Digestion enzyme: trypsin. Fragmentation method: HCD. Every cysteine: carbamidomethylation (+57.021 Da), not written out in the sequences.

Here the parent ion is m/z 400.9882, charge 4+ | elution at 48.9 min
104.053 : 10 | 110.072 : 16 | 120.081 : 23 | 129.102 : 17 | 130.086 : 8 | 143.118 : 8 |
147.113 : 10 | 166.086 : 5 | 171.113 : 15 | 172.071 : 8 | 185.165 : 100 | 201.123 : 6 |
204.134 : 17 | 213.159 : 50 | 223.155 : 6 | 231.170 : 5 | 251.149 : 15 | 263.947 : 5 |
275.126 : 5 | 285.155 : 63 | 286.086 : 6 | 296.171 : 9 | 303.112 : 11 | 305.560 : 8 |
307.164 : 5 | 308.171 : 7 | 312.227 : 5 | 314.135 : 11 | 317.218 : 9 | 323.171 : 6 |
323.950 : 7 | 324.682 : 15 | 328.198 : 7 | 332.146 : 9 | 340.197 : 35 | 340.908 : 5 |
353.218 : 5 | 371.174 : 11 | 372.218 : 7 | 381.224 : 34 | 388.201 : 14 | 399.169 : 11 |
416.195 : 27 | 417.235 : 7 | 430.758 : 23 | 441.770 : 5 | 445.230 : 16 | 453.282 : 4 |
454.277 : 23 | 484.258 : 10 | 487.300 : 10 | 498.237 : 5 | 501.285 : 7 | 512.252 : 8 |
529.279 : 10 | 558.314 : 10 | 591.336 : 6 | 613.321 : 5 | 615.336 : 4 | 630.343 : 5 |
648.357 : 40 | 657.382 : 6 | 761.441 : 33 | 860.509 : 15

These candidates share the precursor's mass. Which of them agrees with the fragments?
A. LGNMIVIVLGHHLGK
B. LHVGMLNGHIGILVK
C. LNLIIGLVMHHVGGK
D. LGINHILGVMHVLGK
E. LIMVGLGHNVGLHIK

It is A, LGNMIVIVLGHHLGK. b and y ions matched: 17 for A, 2 for B, 2 for C, 4 for D and 1 for E.

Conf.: 0.99
Explained peaks:
104.053  M immonium
110.072  H immonium
129.102  y1-H2O
130.086  y1-NH3
143.118  a2
147.113  y1
171.113  b2
172.071  int(GN)
185.165  int(IV-CO)
204.134  y2
213.159  int(IV)
223.155  int(HL-CO)
251.149  int(HL)
275.126  int(HH)
285.155  b3
296.171  y5^2
303.112  int(GNM)
308.171  int(LGH)
312.227  int(VIV)
317.218  y3
324.682  y6^2
332.146  int(GHH)
381.224  y7^2
388.201  a4
399.169  b4-NH3
416.195  b4
430.758  y8^2
445.230  int(LGHH)
454.277  y4
487.300  y9^2
501.285  a5
512.252  b5-NH3
529.279  b5
591.336  y5
648.357  y6
761.441  y7
860.509  y8